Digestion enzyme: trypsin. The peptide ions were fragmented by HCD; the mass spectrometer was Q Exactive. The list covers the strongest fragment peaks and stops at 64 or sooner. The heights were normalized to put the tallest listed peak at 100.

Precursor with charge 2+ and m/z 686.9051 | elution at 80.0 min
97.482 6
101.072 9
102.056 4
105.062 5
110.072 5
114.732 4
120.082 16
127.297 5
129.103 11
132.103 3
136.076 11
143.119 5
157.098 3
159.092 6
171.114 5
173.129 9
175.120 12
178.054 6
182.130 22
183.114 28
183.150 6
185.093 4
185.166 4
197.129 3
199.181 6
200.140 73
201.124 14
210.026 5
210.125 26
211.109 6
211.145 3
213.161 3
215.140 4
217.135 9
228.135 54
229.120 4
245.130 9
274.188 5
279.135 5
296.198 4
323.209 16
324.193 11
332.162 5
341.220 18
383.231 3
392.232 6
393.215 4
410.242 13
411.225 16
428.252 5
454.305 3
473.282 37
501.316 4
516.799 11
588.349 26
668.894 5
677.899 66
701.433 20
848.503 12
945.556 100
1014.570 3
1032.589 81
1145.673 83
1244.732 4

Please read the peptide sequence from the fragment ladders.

Precursor: m/z 686.9051; charge: 2+; neutral mass: 1371.796 Da.

y series, C-terminal residue first, counted from water plus a proton (19.018):
y1 175.120: +156.102 = R
y2 274.188: +99.068 = V
y4 501.316: +227.128 = tentatively A + R, or L/I + N, or Q + V, order unknown
y5 588.349: +87.033 = S
y6 701.433: +113.084 = L/I
y7 848.503: +147.070 = F
y8 945.556: +97.053 = P
y9 1032.589: +87.033 = S
y10 1145.673: +113.084 = L/I
y11 1244.732: +99.059 = V
Intact peptide (MH+) less the final y ion: 128.07 = Q

b series | from N-terminus | start H+ (1.007):
b2 228.135: +227.128 = tentatively A + R, or L/I + N, or Q + V, order unknown
b3 341.220: +113.085 = L/I
b4 428.252: +87.032 = S

What the steps support is QVLSPFLS<gap 227.128>VR; they leave the rest open. L stands for leucine or isoleucine, which have the same mass.

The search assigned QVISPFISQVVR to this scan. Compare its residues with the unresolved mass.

QV weighs 227.127, for the gap of 227.128.
Whole peptide: calculated 1371.787 Da, measured 1371.796.

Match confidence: very high, 99%
Fragment matches: 945.56 [y8]; 1145.67 [y10]; 1032.59 [y9]; 200.14 [a2]; 677.90 [precursor-H2O^2]; 228.14 [b2]; 473.28 [y8^2]; 183.11 [int. IS-H2O]; 210.13 [b2-H2O]; 588.35 [y5]; 701.43 [y6]; 341.22 [b3]; 411.23 [b4-NH3]; 323.21 [b3-H2O]; 120.08 [F immonium]; 201.12 [int. IS]; 410.24 [b4-H2O]; 848.50 [y7]; 175.12 [y1]; 324.19 [b3-NH3]; 516.80 [y9^2]; 217.14 [int. PF-CO]; 101.07 [a1]; 245.13 [int. PF]; 173.13 [int. IS-CO]; 211.11 [b2-NH3]; 332.16 [int. SPF]; 274.19 [y2]; 428.25 [b4]; 1244.73 [y11]; 501.32 [y4]; 185.17 [int. VI-CO]; 185.09 [int. SP]; 1014.57 [y9-H2O]; 213.16 [int. VI]; 157.10 [int. SP-CO]